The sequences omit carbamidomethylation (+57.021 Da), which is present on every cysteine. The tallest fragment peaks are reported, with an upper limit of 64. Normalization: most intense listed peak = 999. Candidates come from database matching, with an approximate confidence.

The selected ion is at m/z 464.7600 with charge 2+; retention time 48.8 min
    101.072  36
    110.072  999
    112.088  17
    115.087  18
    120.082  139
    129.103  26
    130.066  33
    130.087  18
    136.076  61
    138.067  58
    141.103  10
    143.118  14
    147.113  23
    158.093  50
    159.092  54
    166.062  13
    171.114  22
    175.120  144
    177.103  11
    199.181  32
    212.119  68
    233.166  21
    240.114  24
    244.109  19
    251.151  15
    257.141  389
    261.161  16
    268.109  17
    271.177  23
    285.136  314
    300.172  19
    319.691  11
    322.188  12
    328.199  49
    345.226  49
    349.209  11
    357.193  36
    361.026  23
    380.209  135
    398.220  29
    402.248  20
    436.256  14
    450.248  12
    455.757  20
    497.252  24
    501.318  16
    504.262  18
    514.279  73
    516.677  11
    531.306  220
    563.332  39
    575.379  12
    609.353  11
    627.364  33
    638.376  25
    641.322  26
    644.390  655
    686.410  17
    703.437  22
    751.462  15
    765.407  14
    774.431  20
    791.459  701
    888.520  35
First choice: HFLWGLR
Probability: 0.90
Formula: C46H65N13O8
Bonds covered: 6 of 6
Source protein: Ras-associating and dilute domain-containing protein (RADIL, Q96JH8)
Neutral mass: 927.505 Da
Residues the ladder does not order: none
Matched peaks: 175.120 = y1; 345.226 = y3; 531.306 = y4; 644.390 = y5; 791.459 = y6; 285.136 = b2; 398.220 = b3; 641.322 = b5; 158.093 = y1-NH3; 271.177 = y2-NH3; 328.199 = y3-NH3; 514.279 = y4-NH3; 627.364 = y5-NH3; 774.431 = y6-NH3; 380.209 = b3-H2O; 257.141 = a2; 455.757 = parent-H2O^2; 143.118 = int GL-CO; 171.114 = int GL; 233.166 = int FL-CO; 244.109 = int WG; 261.161 = int FL; 300.172 = int LW; 357.193 = int LWG; 504.262 = int FLWG; 110.072 = immonium H; 112.088 = immonium R-NH3; 120.082 = immonium F; 159.092 = immonium W

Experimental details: This one is from Homo sapiens. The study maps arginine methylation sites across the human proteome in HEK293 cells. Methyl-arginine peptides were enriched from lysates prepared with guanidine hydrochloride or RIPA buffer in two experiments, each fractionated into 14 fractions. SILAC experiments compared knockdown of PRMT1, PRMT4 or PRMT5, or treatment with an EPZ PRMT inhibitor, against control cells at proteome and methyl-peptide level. The sample: strain: HEK293; material: cells; fraction: 13. Enzyme used for proteolysis: trypsin. The fragments were produced by HCD.